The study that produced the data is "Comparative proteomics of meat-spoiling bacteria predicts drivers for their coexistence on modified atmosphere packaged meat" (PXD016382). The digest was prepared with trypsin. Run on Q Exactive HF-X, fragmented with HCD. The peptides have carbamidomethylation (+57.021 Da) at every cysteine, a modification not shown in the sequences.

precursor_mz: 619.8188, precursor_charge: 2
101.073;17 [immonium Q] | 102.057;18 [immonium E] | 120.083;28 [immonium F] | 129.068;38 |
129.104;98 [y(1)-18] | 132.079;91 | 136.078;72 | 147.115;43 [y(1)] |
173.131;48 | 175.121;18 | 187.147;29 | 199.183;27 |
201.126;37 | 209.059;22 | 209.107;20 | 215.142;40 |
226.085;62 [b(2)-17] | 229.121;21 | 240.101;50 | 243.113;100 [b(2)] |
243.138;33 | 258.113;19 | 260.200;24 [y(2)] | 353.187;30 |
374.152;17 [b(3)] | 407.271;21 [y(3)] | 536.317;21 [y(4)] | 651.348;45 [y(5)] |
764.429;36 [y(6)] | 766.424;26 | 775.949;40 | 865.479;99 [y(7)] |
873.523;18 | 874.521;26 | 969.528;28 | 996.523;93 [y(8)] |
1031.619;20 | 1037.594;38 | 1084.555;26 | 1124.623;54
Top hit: NQMTLDEFLK, 99%
Chemical formula: C54H87N13O18S | Calculated monoisotopic mass: 1237.6013 Da | Mass error: +17.6 ppm | Share of listed intensity explained: 45% | Backbone bonds with an ion: 8 of 9 | Protein's organism: Carnobacterium divergens | Observed mass: 1237.623 Da | Order not fixed by the main ion series: N1-Q2